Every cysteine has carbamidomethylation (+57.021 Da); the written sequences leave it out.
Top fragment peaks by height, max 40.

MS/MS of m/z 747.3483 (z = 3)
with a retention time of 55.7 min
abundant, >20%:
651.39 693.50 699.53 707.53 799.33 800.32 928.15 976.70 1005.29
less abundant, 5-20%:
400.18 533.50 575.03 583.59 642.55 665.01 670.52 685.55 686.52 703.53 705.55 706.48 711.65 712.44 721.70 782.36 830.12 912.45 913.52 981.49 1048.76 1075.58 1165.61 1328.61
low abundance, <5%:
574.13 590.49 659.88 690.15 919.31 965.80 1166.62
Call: GSSGPPVYVDLAYIPNHCSGK with a sodium ion in place of a proton (+21.982 Da) (unlocalised), probability 0.90
Protein: Microtubule-associated protein 1A (Map1a, Q9QYR6); Protein positions: 2658-2678; Taxon: Mus musculus; Measured neutral mass: 2239.023 Da
Marked peaks:
- y7, 799.33
- y7^2, 400.18
- y8, 912.45
- y9, 1075.58
- y14^2, 830.12
- y16^2, 928.15
- y17^2, 976.70
- y17^3, 651.39
- y18^2, 1005.29
- y18^3, 670.52
- y19^2, 1048.76
- b10, 981.49
- b12, 1165.61
- b12^2, 583.59
- b13, 1328.61
- b13^2, 665.01
- b14^2, 721.70
- y7-NH3, 782.36
- b14-H2O^2, 712.44
- y7 13C, 800.32
- y8 13C, 913.52
- b12 13C, 1166.62

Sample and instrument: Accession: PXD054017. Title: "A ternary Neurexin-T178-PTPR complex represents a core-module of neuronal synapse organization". Species in the dataset: Mus musculus and Rattus norvegicus. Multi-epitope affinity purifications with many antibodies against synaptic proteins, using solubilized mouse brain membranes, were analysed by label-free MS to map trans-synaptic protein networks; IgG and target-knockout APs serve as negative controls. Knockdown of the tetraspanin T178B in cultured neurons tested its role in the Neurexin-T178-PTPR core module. Sample details: material: brain membrane fraction; treatment: affinity purification with anti-CAC1A; method: Orbitrap Elite, CID top10. The peptides come from proteins digested with trypsin. Fragmentation mode: CID. Expect fragment mass errors of up to 0.5 m/z.